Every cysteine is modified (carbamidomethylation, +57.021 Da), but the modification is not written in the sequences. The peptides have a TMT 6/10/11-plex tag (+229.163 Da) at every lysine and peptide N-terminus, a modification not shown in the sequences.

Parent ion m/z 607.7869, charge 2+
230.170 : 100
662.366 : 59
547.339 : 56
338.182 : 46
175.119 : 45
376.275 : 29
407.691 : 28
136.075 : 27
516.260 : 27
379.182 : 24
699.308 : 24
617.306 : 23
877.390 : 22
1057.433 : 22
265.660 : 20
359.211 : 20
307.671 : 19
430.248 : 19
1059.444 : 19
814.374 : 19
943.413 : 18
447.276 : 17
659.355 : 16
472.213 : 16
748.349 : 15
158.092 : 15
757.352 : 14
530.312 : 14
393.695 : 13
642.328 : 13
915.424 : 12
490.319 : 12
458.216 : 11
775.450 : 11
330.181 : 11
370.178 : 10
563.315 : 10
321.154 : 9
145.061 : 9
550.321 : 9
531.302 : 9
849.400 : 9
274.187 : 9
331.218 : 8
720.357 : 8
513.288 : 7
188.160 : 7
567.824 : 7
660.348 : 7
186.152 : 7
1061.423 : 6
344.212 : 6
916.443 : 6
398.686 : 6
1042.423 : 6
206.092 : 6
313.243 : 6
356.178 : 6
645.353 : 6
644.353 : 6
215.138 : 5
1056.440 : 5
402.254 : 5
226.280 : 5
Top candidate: NGDTMEYR (prob. 99%)
Modified residues: only the fixed ones; Molecular formula: C47[13C]4H80N13[15N]O18S; Monoisotopic mass: 1213.5600 Da; Observed mass: 1213.559 Da; Stretches of unproven order: G2-D3
Annotated peaks:
- 175.119: y1 +R
- 338.182: y2 +Y
- 699.308: y5 +TME
- 344.212: b1 +N
- 516.260: b3 +GD
- 617.306: b4 +T
- 748.349: b5 +M
- 877.390: b6 +E
- 158.092: y1-17
- 321.154: y2-17
- 720.357: a5
- 849.400: a6
- 136.075: immonium Y
- 230.170: whole tag

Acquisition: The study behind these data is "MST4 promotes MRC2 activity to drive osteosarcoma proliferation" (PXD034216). Taxonomy: Homo sapiens. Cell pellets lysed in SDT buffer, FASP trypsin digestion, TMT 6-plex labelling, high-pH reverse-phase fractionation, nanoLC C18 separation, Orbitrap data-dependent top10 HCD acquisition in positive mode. Conditions of this sample: strain: SaOS-2; material: osteosarcoma cells; tmt mix: MST4 overexpression and empty vector control, three replicates each. Proteolysis was carried out with trypsin. Acquisition: HCD on Orbitrap Fusion.